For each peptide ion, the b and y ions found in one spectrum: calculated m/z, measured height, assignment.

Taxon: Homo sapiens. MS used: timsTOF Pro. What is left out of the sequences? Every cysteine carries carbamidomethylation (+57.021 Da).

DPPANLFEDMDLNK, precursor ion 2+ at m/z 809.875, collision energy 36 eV
213.087 : 615 "b2"
261.156 : 641 "y2"
310.140 : 620 "b3"
381.177 : 526 "b4"
489.267 : 411 "y4"
495.220 : 323 "b5"
608.304 : 1000 "b6"
620.307 : 370 "y5"
735.334 : 583 "y6"
755.372 : 719 "b7"
864.377 : 333 "y7"
884.415 : 276 "b8"
1011.445 : 365 "y8"
1124.529 : 417 "y9"
1238.572 : 177 "y10"
1309.609 : 370 "y11"
1406.662 : 115 "y12"

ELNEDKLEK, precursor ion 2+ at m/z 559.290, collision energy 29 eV
243.134 : 817 "b2"
276.155 : 644 "y2"
389.239 : 586 "y3"
517.334 : 487 "y4"
632.361 : 220 "y5"
729.341 : 833 "b6"
761.404 : 372 "y6"
875.447 : 1000 "y7"
971.468 : 105 "b8"

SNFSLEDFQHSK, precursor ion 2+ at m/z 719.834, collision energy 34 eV
371.204 : 973 "y3"
646.331 : 303 "y5"
761.358 : 1000 "y6"
793.336 : 421 "b7"
890.400 : 262 "y7"
940.405 : 310 "b8"
1003.484 : 786 "y8"
1205.522 : 62 "b10"
1237.585 : 317 "y10"

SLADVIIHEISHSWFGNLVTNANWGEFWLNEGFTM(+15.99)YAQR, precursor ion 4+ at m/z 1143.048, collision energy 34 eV
303.178 : 654 "y2"
374.215 : 763 "y3"
537.278 : 391 "y4"
559.750 : 532 "y9++"
616.772 : 782 "y10++"
673.314 : 570 "y11++"
684.313 : 506 "y5"
766.354 : 1000 "y12++"
785.361 : 506 "y6"
794.910 : 789 "b14++"
896.954 : 641 "b16++"
932.429 : 590 "y7"
978.525 : 532 "b9"
989.451 : 680 "y8"
1010.518 : 378 "b18++"
1060.052 : 615 "b19++"
1110.576 : 891 "b20++"
1118.494 : 737 "y9"
1118.500 : 64 "y18++"
1203.116 : 622 "b22++"
1232.536 : 487 "y10"
1345.620 : 827 "y11"
1678.768 : 397 "y13"

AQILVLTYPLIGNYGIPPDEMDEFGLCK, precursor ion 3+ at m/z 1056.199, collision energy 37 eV
313.187 : 1000 "b3"
426.271 : 256 "b4"
477.249 : 752 "y4"
525.340 : 752 "b5"
638.424 : 830 "b6"
719.305 : 946 "y12++"
739.471 : 620 "b7"
775.847 : 938 "y13++"
902.535 : 411 "b8"
1133.032 : 636 "y20++"

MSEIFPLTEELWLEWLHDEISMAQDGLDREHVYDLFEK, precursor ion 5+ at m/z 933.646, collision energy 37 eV
348.122 : 411 "b3"
423.224 : 333 "y3"
461.206 : 1000 "b4"
536.308 : 417 "y4"
608.275 : 476 "b5"
651.335 : 506 "y5"
668.338 : 530 "y10++"
818.412 : 280 "b7"
1050.526 : 303 "y8"
1077.002 : 464 "y18++"
1177.545 : 125 "b10"
1324.108 : 60 "y22++"

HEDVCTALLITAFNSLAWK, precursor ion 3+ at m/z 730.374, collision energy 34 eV
267.109 : 272 "b2"
321.121 : 520 "b5++"
333.192 : 347 "y2"
371.645 : 378 "b6++"
382.136 : 151 "b3"
404.229 : 230 "y3"
407.163 : 568 "b7++"
433.232 : 275 "y7++"
463.705 : 1000 "b8++"
481.204 : 592 "b4"
517.313 : 329 "y4"
519.274 : 384 "y9++"
520.247 : 360 "b9++"
575.816 : 435 "y10++"
576.790 : 187 "b10++"
604.345 : 160 "y5"
627.313 : 553 "b11++"
641.235 : 227 "b5"
718.388 : 193 "y6"
736.366 : 335 "b13++"
742.282 : 172 "b6"
813.320 : 477 "b7"
836.904 : 172 "b15++"
865.457 : 816 "y7"
893.446 : 254 "b16++"
926.404 : 130 "b8"
936.494 : 465 "y8"
1037.542 : 450 "y9"
1039.488 : 208 "b9"
1150.625 : 205 "y10"
1152.572 : 139 "b10"

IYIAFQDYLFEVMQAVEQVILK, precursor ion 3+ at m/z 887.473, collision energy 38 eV
373.281 : 752 "y3"
461.276 : 979 "b4"
472.349 : 670 "y4"
600.408 : 474 "y5"
608.344 : 587 "b5"
629.365 : 1000 "y11++"
729.451 : 752 "y6"
736.403 : 959 "b6"
851.430 : 618 "b7"
899.556 : 495 "y8"
1014.493 : 917 "b8"
1027.615 : 701 "y9"
1158.655 : 216 "y10"

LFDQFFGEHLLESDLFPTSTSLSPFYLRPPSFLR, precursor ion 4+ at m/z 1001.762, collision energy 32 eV
261.160 : 869 "b2"
504.245 : 518 "b4"
651.314 : 231 "b5"
696.893 : 377 "y11++"
782.378 : 50 "b13++"
839.891 : 699 "b14++"
890.991 : 1000 "y15++"
896.433 : 467 "b15++"
934.507 : 307 "y16++"
969.967 : 327 "b16++"
985.031 : 362 "y17++"
1033.557 : 558 "y18++"
1107.091 : 498 "y19++"

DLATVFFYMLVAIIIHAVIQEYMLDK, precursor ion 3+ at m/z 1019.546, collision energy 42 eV
300.155 : 730 "b3"
375.224 : 580 "y3"
401.203 : 460 "b4"
500.271 : 87 "b5"
647.340 : 87 "b6"
794.408 : 786 "b7"
843.468 : 1000 "y14++"
926.429 : 563 "y7"
1088.512 : 444 "b9"
1132.115 : 714 "y19++"
1205.649 : 87 "y20++"
1279.183 : 976 "y21++"

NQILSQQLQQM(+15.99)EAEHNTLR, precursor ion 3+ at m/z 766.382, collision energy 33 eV
243.109 : 770 "b2"
356.193 : 850 "b3"
389.251 : 682 "y3"
469.277 : 575 "b4"
503.294 : 974 "y4"
556.309 : 796 "b5"
686.817 : 726 "y11++"
807.389 : 734 "y13++"
871.418 : 761 "y14++"
914.934 : 903 "y15++"
971.476 : 1000 "y16++"
1028.018 : 761 "y17++"

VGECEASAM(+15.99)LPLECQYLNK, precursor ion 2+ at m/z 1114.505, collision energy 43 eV
665.362 : 125 "y5"
733.282 : 850 "b7"
951.355 : 1000 "b9"
1064.439 : 750 "b10"
1164.572 : 975 "y9"

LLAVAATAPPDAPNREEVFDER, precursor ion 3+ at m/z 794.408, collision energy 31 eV
227.175 : 352 "b2"
298.213 : 218 "b3"
304.162 : 215 "y2"
397.281 : 264 "b4"
468.318 : 194 "b5"
539.355 : 236 "b6"
640.403 : 228 "b7"
681.326 : 311 "y11++"
711.440 : 161 "b8"
738.839 : 158 "y12++"
787.366 : 225 "y13++"
794.428 : 471 "b16++"
835.892 : 1000 "y14++"
871.411 : 153 "y15++"
921.935 : 554 "y16++"
923.411 : 49 "y7"
957.453 : 282 "y17++"
992.972 : 433 "y18++"
1042.506 : 321 "y19++"
1078.024 : 417 "y20++"
1079.512 : 344 "y8"
1091.609 : 60 "b12"

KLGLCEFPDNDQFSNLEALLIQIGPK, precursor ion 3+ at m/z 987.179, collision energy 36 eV
242.186 : 342 "b2"
301.187 : 284 "y3"
414.271 : 436 "y4"
542.330 : 253 "y5"
572.323 : 262 "b5"
655.414 : 1000 "y6"
701.365 : 151 "b6"
709.324 : 542 "b12++"
768.498 : 249 "y7"
771.948 : 685 "y14++"
782.859 : 355 "b13++"
848.433 : 427 "b7"
881.582 : 444 "y8"
883.396 : 667 "b15++"
939.938 : 405 "b16++"
945.486 : 151 "b8"
952.619 : 400 "y9"
1004.459 : 365 "b17++"
1039.978 : 373 "b18++"
1056.552 : 431 "y19++"
1081.662 : 240 "y10"
1096.520 : 316 "b19++"
1153.062 : 284 "b20++"
1194.608 : 489 "y21++"
1209.604 : 289 "b21++"
1274.623 : 102 "y22++"
1289.583 : 142 "b11"
1358.686 : 365 "b24++"
1359.676 : 400 "y24++"
1395.821 : 316 "y13"
1417.642 : 40 "b12"